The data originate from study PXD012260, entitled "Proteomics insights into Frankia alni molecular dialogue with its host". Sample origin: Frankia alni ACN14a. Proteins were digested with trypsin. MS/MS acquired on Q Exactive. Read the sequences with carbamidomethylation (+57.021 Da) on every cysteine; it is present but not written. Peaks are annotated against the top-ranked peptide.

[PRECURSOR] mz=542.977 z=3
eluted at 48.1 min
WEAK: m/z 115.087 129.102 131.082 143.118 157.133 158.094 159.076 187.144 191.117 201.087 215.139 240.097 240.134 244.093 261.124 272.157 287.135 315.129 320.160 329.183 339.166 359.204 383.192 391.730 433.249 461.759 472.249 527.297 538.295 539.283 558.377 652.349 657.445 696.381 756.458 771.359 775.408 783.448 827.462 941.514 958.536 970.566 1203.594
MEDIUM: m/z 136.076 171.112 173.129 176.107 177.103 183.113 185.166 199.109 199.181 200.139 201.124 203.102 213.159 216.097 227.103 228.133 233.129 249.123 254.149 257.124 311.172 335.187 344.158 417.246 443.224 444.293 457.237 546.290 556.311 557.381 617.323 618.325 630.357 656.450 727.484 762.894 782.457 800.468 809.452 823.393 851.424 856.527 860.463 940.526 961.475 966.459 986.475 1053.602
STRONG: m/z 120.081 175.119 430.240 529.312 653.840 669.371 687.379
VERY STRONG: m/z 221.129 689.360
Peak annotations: 203.102 -> y2, 359.204 -> y3, 430.240 -> y4, 529.312 -> y5, 630.357 -> y6, 687.379 -> y7, 800.468 -> y8, 958.536 -> y10, 201.124 -> b2, 329.183 -> b3, 457.237 -> b4, 556.311 -> b5, 827.462 -> b8, 669.371 -> y7-H2O, 335.187 -> y7-H2O 2+, 782.457 -> y8-H2O, 391.730 -> y8-H2O 2+, 940.526 -> y10-H2O, 941.514 -> y10-NH3, 1053.602 -> y11-H2O, 183.113 -> b2-H2O, 311.172 -> b3-H2O, 538.295 -> b5-H2O, 539.283 -> b5-NH3, 809.452 -> b8-H2O, 173.129 -> a2, 344.158 -> SQQ internal, 443.224 -> SQQV internal
Matches:
1) LSQQVLGTLGTVARPS, 0.99
Monoisotopic mass: 1625.9101 Da
Share of listed intensity explained: 31%
Backbone bonds with an ion: 12 of 15
Protein's organism: Frankia alni
Observed mass: 1625.909 Da
Specificity: one end was not made by the enzyme
Order taken from the database: L1-S2, G7-T8, P15-S16